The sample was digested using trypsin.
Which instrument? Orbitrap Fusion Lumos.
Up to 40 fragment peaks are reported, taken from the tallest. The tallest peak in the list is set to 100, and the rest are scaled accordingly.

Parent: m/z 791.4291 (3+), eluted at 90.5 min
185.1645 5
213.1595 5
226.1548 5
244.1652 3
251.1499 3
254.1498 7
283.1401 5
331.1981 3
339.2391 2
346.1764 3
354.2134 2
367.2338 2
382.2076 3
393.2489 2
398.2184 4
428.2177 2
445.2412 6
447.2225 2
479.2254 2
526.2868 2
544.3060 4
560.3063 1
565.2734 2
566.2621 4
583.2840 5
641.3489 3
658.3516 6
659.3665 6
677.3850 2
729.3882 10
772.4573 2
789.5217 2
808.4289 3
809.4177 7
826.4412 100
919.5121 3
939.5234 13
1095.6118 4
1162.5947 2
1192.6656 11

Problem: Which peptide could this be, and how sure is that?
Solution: VLYSLTLESSSPGVIPANVNSPK
Chance of being right: 0.99
Lower-ranked matches: none found

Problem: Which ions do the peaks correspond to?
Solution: a2 = 185.1645 | b2 = 213.1595 | y2-H2O = 226.1548 | y2 = 244.1652 | int. PGV = 254.1498 | int. PAN = 283.1401 | y3 = 331.1981 | int. PGVI = 367.2338 | int. PANV = 382.2076 | y4-NH3 = 428.2177 | y4 = 445.2412 | y5 = 544.3060 | int. PANVNS = 583.2840 | y6 = 658.3516 | b6 = 677.3850 | y7 = 729.3882 | b7-H2O = 772.4573 | y8-H2O = 808.4289 | y8-NH3 = 809.4177 | y8 = 826.4412 | b8 = 919.5121 | y9 = 939.5234 | y11 = 1095.6118 | b11-H2O = 1162.5947 | y12 = 1192.6656

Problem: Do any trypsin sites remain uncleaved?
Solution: None present.

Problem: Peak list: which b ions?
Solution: b2, b6 and b8.

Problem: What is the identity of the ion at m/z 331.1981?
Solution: m/z: 331.1981 | Ion: y3 | Description: the last 3 residues (SPK), charge 1+

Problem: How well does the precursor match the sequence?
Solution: The calculated m/z comes out at 791.4284, for an error of +0.8 ppm.